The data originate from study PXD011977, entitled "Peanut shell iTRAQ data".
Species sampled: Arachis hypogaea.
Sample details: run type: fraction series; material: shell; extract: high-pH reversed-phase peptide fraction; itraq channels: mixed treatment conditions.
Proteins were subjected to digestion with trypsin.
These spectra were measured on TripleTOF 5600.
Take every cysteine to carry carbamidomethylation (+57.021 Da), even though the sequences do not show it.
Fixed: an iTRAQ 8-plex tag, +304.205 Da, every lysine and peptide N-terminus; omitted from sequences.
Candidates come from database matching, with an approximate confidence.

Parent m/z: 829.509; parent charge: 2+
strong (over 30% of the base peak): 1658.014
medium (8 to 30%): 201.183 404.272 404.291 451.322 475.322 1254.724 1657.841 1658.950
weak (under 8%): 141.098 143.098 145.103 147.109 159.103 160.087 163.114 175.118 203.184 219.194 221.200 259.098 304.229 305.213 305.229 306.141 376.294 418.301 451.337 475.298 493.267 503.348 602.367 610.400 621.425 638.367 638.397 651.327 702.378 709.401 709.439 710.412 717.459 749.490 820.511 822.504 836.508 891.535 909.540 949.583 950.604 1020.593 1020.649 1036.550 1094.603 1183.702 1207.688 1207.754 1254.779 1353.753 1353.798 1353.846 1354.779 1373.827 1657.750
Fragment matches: y1 +K at 451.322, y3 +GL at 621.425, y4 +Q at 749.490, y5 +S at 836.508, y6 +L at 949.583, y6^2 at 475.298, y7 +A at 1020.649, y8 +Y at 1183.702, y9 +A at 1254.724, b2 +VA at 475.322, b5 +YAL at 822.504, b6 +S at 909.540, b8 +QG at 1094.603, b9 +L at 1207.688, b6-H2O at 891.535, prec-H2O^2 at 820.511, prec at 1658.014, cleaved tag at 305.213
Best match: VAYALSQGLK
Est. probability: 99%
Modified residues: only the fixed ones
Formula: C62[13C]14H128N18[15N]2O20
Matched intensity: 49%
Precursor neutral mass: 1657.003 Da
Residues whose order the peaks leave open: none